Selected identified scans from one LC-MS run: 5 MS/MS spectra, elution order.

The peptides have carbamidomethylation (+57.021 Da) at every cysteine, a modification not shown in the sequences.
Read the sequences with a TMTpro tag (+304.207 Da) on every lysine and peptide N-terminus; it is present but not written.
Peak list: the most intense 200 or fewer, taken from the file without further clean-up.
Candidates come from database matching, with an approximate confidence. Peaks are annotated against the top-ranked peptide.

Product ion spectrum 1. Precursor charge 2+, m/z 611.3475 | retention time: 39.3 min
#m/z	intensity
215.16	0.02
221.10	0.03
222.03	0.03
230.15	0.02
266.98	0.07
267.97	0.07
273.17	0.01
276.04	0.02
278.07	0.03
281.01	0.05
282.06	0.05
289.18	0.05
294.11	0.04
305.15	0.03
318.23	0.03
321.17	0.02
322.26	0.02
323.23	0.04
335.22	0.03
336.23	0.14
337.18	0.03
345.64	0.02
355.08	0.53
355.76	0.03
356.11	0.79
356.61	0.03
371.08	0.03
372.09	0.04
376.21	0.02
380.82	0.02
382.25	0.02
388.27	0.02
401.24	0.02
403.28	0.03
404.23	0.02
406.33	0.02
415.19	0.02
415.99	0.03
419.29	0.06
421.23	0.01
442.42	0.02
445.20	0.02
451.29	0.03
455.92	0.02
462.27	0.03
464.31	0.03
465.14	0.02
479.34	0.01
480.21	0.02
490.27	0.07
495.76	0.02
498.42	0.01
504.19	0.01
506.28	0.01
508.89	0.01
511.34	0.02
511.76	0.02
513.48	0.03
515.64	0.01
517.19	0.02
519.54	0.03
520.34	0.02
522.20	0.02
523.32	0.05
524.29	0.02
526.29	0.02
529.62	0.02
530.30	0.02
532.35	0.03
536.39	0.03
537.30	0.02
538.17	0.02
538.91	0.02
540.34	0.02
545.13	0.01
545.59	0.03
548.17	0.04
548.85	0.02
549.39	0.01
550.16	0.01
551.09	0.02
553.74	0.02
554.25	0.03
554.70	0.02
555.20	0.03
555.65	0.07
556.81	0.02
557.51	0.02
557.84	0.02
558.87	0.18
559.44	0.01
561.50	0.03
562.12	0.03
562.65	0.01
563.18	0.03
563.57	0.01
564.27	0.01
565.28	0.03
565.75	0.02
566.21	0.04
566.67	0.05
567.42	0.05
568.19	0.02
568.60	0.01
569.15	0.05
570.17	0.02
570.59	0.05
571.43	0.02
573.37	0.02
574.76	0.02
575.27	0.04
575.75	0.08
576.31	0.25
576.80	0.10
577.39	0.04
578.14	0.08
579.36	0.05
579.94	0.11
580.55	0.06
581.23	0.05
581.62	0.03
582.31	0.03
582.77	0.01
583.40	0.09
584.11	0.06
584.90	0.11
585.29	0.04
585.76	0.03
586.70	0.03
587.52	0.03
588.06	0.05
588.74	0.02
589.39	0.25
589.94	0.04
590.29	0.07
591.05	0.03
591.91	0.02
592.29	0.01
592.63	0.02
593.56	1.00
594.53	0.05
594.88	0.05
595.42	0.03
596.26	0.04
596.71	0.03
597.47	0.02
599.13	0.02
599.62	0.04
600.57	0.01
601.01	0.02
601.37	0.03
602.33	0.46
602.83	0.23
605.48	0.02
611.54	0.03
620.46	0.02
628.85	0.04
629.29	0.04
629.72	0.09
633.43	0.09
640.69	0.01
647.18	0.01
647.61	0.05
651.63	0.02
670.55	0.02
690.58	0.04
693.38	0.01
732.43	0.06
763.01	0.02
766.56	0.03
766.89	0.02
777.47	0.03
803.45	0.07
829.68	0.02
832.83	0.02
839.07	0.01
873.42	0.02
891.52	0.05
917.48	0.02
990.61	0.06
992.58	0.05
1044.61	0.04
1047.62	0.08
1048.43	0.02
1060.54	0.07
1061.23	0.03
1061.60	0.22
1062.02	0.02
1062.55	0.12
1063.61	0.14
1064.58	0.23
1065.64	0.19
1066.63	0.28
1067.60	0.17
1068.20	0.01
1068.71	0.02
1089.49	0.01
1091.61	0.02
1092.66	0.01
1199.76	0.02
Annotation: y5 532.35, y6 633.43, y7 732.43, y8 803.45, b1 419.29, b2 490.27, b3 589.39, b4 690.58, b5 777.47, b6 891.52, b7 990.61, b8 1047.62, a3 561.50, precursor-H2O 2+ 602.33, b8 isotope 1048.43
Likeliest peptide: NAVTSNVGR
Reliability: strong
Modifications: only the fixed ones
Backbone bonds with an ion: 8 of 8
Protein's organism: Streptomyces formicae

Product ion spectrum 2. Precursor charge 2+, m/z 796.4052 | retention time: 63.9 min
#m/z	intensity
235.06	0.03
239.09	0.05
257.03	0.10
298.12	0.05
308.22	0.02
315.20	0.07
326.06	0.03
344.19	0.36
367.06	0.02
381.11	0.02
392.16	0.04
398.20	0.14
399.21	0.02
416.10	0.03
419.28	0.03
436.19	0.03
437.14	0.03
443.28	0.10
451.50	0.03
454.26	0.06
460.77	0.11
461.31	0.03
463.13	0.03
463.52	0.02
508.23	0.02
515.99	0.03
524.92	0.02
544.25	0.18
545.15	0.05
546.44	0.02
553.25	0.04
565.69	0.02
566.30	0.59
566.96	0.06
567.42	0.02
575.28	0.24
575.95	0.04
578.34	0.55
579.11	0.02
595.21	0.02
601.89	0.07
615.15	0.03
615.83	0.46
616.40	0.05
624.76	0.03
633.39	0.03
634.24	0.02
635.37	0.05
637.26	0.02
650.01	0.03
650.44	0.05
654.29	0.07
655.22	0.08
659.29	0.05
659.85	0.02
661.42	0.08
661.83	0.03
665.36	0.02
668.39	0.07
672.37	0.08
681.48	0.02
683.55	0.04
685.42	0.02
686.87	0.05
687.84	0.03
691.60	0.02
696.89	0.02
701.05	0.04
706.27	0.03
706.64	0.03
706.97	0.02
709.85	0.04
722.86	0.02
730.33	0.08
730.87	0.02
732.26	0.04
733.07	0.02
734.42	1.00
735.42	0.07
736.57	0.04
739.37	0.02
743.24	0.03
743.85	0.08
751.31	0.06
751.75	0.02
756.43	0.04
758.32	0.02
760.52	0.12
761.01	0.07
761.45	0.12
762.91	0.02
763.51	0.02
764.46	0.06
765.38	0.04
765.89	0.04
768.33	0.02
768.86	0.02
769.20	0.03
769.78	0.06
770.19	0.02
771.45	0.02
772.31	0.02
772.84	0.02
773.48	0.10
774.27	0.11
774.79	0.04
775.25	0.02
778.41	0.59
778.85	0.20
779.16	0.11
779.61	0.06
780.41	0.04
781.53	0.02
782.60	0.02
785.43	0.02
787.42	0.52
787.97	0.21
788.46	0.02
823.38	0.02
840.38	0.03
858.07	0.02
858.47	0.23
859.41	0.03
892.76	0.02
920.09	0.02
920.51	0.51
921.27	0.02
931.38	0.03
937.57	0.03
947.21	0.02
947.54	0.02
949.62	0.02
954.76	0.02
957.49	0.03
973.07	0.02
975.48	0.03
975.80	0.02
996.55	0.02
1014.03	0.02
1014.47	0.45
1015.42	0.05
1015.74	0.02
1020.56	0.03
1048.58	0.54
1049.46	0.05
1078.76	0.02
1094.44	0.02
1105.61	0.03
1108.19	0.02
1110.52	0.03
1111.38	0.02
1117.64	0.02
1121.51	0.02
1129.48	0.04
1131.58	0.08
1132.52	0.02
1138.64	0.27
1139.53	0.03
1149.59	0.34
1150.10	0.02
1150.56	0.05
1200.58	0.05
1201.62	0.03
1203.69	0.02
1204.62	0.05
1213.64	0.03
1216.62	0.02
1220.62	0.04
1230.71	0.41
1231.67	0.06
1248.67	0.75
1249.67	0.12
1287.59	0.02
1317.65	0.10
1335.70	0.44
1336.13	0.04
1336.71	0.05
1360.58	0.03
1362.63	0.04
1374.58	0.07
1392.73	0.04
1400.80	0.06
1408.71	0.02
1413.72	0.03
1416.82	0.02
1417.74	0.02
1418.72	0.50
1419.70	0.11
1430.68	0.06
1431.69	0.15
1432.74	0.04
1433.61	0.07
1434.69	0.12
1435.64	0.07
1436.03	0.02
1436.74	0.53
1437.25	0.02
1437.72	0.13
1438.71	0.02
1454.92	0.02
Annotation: y2 257.03, y3 344.19, y4 443.28, y5 544.25, y6 672.37, y7 858.47, y8 957.49, y9 1014.47, y10 1129.48, y11 1200.58, b3 578.34, b4 635.37, b5 734.42, b6 920.51, b7 1048.58, b8 1149.59, b9 1248.67, b10 1335.70, b11 1436.74, y2-H2O 239.09, y6-H2O 654.29, y7-H2O 840.38, y9-H2O 996.55, b8-H2O 1131.58, b9-H2O 1230.71, b10-H2O 1317.65, b11-H2O 1418.72, precursor-H2O 2+ 787.42, y5 isotope 545.15, b5 isotope 735.42, y7 isotope 859.41, y9 isotope 1015.42, b7 isotope 1049.46, y11 isotope 1201.62, b9 isotope 1249.67
Likeliest peptide: SADGVWQTVSTH
Reliability: very strong
Modifications: only the fixed ones
Backbone bonds with an ion: 11 of 11
Protein's organism: Streptomyces formicae

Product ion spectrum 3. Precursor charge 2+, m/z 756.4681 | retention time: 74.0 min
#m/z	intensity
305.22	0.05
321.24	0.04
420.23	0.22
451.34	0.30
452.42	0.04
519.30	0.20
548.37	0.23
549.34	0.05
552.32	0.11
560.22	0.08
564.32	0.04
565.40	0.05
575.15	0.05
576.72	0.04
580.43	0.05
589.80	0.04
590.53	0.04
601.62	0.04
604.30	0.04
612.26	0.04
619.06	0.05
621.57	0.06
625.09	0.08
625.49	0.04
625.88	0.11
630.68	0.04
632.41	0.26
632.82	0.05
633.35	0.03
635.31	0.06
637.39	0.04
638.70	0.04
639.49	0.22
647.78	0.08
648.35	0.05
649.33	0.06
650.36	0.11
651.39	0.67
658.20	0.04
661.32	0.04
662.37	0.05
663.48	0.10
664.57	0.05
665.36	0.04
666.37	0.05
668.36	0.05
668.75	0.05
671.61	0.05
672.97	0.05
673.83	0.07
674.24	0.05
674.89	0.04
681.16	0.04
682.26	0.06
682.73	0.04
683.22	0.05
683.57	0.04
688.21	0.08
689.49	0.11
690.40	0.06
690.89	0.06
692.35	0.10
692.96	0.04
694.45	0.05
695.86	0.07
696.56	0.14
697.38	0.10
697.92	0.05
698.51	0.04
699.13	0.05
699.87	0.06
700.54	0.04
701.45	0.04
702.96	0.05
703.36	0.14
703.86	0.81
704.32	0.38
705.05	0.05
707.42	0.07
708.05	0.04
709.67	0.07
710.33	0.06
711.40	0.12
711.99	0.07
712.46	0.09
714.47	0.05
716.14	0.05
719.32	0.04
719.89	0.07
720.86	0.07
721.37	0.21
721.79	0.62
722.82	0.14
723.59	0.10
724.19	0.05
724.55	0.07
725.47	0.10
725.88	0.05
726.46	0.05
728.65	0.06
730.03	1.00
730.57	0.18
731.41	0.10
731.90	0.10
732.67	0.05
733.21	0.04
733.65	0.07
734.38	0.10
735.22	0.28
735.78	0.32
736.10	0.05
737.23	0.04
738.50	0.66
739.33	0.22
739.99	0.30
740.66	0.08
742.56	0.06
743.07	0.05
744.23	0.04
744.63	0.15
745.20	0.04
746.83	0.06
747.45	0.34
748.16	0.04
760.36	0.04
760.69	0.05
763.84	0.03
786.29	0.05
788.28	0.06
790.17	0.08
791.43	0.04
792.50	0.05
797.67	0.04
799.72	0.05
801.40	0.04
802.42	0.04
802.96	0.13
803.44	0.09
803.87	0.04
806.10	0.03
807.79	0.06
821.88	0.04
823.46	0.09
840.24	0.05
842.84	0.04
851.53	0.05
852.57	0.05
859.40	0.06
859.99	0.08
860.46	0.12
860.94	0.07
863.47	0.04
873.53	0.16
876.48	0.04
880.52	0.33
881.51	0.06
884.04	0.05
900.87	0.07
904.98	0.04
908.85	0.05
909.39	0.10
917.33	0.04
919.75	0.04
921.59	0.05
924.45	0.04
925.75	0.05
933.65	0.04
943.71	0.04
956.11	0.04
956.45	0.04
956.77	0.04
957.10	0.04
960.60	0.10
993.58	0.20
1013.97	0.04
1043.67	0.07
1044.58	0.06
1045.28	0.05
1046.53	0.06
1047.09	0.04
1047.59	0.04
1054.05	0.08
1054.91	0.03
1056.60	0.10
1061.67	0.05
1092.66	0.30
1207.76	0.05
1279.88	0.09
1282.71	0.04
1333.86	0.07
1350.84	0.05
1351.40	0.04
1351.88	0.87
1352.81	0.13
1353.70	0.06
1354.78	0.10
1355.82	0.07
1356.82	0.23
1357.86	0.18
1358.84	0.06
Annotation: y1 451.34, y2 552.32, y3 639.49, y5 823.46, y6 880.52, y7 993.58, y8 1092.66, b1 420.23, b2 519.30, b3 632.41, b4 689.49, b5 760.36, b6 873.53, b7 960.60, b8 1061.67, precursor-H2O 2+ 747.45, y1 isotope 452.42, b4 isotope 690.40, y6 isotope 881.51
Likeliest peptide: DVIGALSTK
Reliability: very strong
Modifications: only the fixed ones
Backbone bonds with an ion: 8 of 8
Protein's organism: Streptomyces formicae

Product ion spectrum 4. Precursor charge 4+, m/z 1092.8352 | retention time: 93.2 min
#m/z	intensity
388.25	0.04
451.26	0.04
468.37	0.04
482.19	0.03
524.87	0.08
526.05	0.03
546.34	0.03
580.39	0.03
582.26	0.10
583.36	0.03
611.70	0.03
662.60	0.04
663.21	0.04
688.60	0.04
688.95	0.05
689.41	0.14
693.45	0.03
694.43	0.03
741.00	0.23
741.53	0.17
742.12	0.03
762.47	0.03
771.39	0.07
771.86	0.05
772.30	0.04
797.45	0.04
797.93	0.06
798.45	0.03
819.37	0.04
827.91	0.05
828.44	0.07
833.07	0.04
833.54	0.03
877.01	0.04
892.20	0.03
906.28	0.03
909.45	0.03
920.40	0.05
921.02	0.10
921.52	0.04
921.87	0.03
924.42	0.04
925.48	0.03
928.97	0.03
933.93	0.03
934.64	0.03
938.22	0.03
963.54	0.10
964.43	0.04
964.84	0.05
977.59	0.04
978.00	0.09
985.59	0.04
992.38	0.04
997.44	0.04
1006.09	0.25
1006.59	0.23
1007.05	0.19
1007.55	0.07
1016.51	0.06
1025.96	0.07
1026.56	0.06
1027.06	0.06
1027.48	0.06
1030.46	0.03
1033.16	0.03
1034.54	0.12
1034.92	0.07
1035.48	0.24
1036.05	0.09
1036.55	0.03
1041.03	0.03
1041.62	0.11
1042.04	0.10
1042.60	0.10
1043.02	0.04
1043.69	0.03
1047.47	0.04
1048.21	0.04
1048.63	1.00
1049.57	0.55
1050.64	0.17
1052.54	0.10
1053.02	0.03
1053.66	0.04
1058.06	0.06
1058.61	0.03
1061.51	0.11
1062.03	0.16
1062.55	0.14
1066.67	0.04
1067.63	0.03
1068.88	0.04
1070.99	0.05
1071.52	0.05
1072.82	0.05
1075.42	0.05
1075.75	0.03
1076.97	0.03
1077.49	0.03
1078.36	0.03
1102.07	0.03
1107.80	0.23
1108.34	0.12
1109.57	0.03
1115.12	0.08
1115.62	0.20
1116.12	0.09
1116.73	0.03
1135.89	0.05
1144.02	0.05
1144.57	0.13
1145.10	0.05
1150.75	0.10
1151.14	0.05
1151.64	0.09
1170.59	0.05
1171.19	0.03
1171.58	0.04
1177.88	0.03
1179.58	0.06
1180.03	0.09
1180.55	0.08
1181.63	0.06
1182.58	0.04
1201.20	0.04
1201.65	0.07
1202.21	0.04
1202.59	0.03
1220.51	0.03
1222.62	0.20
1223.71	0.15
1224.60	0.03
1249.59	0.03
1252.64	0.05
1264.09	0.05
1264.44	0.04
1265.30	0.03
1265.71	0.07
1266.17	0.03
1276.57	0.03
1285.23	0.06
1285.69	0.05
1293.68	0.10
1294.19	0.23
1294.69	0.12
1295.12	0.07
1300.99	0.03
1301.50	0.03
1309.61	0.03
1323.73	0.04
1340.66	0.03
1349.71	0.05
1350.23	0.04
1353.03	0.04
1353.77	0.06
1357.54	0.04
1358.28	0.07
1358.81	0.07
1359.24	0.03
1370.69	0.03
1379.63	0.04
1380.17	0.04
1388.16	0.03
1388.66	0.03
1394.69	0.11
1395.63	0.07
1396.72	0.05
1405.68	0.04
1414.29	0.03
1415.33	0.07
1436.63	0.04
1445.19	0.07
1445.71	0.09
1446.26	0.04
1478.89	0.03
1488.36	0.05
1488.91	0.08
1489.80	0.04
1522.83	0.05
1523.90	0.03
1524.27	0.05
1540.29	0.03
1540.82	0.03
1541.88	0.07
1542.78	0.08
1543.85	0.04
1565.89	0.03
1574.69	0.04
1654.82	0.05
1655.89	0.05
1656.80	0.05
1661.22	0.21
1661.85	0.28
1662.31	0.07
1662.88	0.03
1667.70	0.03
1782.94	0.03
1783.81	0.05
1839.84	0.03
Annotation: y1 451.26, y2 580.39, y3 693.45, y6 1048.63, y7 2+ 741.00, y13 2+ 1006.09, y14 2+ 1041.62, y16 2+ 1150.75, y19 2+ 1294.19, b1 468.37, b2 582.26, b6 924.42, b8 1052.54, b10 1222.62, b11 1323.73, b12 1394.69, b13 1541.88, b14 1654.82, b15 1782.94, b20 2+ 1144.57, b21 2+ 1180.03, b28 2+ 1661.22, b7-H2O 963.54, b8-H2O 1034.54, b19-H2O 2+ 1061.51, b8-NH3 or b18 2+ 1035.48, b2 isotope 583.36, y6 isotope 1049.57, b10 isotope 1223.71, b12 isotope 1395.63, b13 isotope 1542.78, b14 isotope 1655.89
Likeliest peptide: YNPTGSGAGITAFLQGQTAFAGSDSALKPEEIEK
Reliability: very strong
Modifications: only the fixed ones
Backbone bonds with an ion: 18 of 33
Protein's organism: Streptomyces formicae

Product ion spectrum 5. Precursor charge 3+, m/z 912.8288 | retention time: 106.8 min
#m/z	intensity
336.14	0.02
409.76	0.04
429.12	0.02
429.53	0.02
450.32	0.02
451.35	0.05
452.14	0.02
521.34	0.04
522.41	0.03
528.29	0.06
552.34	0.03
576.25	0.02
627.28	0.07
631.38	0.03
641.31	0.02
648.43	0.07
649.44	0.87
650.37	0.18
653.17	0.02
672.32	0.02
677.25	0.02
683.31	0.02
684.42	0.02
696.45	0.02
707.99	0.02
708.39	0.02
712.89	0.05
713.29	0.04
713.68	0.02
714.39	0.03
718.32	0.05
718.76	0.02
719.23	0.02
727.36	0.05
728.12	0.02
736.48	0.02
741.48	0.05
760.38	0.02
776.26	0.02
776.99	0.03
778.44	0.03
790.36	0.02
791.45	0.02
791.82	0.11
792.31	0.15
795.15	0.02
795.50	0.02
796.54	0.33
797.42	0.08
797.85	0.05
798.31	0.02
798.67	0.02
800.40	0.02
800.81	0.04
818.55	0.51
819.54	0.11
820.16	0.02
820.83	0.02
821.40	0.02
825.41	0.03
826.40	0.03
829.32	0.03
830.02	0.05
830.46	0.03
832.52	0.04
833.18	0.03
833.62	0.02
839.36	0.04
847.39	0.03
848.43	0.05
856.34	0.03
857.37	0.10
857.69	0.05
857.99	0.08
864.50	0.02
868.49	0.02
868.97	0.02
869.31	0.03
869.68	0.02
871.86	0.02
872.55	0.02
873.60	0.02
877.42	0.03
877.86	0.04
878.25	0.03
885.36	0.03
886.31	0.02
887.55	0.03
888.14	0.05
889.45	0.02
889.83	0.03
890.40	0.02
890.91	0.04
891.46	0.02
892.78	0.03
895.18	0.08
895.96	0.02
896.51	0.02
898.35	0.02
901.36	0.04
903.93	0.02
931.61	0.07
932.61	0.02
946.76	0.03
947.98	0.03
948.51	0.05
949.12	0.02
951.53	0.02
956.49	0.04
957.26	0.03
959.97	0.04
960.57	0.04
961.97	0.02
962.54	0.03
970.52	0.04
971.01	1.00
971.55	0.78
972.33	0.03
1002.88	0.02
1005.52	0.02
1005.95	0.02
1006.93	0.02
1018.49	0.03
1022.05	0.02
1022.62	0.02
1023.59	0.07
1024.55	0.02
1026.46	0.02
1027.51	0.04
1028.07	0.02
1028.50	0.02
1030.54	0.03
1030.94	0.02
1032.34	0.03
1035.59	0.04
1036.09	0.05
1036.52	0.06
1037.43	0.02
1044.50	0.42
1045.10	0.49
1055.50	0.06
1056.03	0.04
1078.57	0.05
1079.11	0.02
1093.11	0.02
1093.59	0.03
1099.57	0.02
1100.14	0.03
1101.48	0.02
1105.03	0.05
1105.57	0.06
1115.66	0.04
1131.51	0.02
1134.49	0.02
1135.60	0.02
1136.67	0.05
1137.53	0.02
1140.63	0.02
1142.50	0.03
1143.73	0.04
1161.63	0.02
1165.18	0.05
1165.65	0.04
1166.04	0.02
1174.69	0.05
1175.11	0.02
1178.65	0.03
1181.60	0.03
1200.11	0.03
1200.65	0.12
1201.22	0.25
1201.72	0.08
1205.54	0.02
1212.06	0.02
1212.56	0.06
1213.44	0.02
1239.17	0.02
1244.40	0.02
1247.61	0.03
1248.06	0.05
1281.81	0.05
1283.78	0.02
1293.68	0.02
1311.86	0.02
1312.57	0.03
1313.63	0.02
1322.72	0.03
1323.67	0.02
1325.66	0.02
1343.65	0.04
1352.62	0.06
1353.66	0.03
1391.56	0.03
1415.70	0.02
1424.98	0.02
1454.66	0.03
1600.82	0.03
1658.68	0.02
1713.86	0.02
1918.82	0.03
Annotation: y1 451.35, y2 552.34, y3 649.44, y4 796.54, y6 1023.59, y7 1136.67, y8 1283.78, b7 1005.52, b10 1352.62, b12 1600.82, b13 1713.86, b13 2+ 857.37, b15 2+ 971.01, b16 2+ 1044.50, b12-H2O 2+ 791.82, y3 isotope 650.37, y4 isotope 797.42, y6 isotope 1024.55, y7 isotope 1137.53, b10 isotope 1353.66
Likeliest peptide: AEISADNEFATFINLFPTK
Reliability: very strong
Modifications: only the fixed ones
Backbone bonds with an ion: 9 of 18
Protein's organism: Streptomyces formicae

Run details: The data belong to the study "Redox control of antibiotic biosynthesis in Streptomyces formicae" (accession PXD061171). Organism(s): Streptomyces formicae. The study examines how the formicamycin biosynthetic gene cluster in Streptomyces formicae is regulated by its pathway-specific regulators, including the redox-sensitive MarR-family repressor ForJ. Whole-cell proteomics compared wild type with a forJ deletion mutant grown on solid medium, using TMT16plex multiplexing with high-pH reversed-phase fractionation. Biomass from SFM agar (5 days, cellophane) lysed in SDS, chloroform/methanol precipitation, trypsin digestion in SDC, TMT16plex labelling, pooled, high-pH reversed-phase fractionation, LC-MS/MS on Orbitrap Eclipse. Recorded for this sample: material: whole-cell biomass; medium: SFM agar; time: 5 days growth. Digested with trypsin. The spectra come from Orbitrap Eclipse, and fragmentation was by CID. Fragment masses are of low resolution, good to about 0.5 m/z.